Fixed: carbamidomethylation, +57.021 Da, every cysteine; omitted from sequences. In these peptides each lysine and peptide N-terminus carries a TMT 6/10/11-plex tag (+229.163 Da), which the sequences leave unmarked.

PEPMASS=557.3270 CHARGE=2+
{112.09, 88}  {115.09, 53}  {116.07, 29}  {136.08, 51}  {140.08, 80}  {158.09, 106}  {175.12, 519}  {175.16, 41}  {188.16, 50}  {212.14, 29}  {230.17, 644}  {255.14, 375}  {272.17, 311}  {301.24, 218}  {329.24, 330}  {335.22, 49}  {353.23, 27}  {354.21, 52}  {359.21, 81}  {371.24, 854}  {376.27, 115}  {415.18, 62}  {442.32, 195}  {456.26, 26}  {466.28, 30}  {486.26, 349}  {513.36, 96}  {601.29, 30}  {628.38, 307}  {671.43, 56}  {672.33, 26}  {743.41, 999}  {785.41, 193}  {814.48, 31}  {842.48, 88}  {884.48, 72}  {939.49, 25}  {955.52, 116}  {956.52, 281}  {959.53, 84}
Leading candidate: VLADDVPR
Certainty: 0.99
Modifications: only the fixed ones; Formula: C46[13C]4H85N12[15N]O15; Calculated mass: 1112.6393 Da; Precursor error: +0.2 ppm; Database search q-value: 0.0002; Protein match: Uncharacterized protein (CHLRE_12g486650v5, A0A2K3D2F4); Order not fixed by the main ion series: none
Assigned peaks:
{112.09, 88} [Imm-R-NH3]  {115.09, 53} [none]  {116.07, 29} [none]  {136.08, 51} [none]  {140.08, 80} [none]  {158.09, 106} [y1-NH3]  {175.12, 519} [y1]  {175.16, 41} [none]  {188.16, 50} [none]  {212.14, 29} [none]  {230.17, 644} [intact tag]  {255.14, 375} [y2-NH3]  {272.17, 311} [y2]  {301.24, 218} [a1]  {329.24, 330} [b1]  {335.22, 49} [none]  {353.23, 27} [y3-H2O]  {354.21, 52} [y3-NH3]  {359.21, 81} [none]  {371.24, 854} [y3]  {376.27, 115} [none]  {415.18, 62} [internal-LADD]  {442.32, 195} [b2]  {456.26, 26} [none]  {466.28, 30} [none]  {486.26, 349} [y4]  {513.36, 96} [b3]  {601.29, 30} [y5]  {628.38, 307} [b4]  {671.43, 56} [none]  {672.33, 26} [y6]  {743.41, 999} [b5]  {785.41, 193} [y7]  {814.48, 31} [a6]  {842.48, 88} [b6]  {884.48, 72} [none]  {939.49, 25} [none]  {955.52, 116} [none]  {956.52, 281} [none]  {959.53, 84} [none]

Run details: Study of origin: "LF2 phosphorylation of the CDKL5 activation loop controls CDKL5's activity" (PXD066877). The analysed material came from Chlamydomonas reinhardtii. The study asks how the kinase CDKL5 (LF5) is activated by LF2 and how its loss changes cilia in Chlamydomonas. Purified flagella from wild type and lf5 mutant cells, along with CDKL5 mutant and rescued strains, were compared by TMT-labelled proteomics and phosphoproteomics. Each run holds a TMT mix of several strains. Flagella proteins separated by SDS-PAGE, in-gel trypsin digestion, TMT 6-plex labelling, high-pH reversed-phase fractionation (8 fractions) or Fe-NTA phosphopeptide enrichment; nanoLC C18 on Q Exactive Plus or Orbitrap Fusion. Recorded for this sample: method: TMT 6-plex, Q Exactive Plus. Enzyme used for proteolysis: trypsin. Fragmentation used: HCD.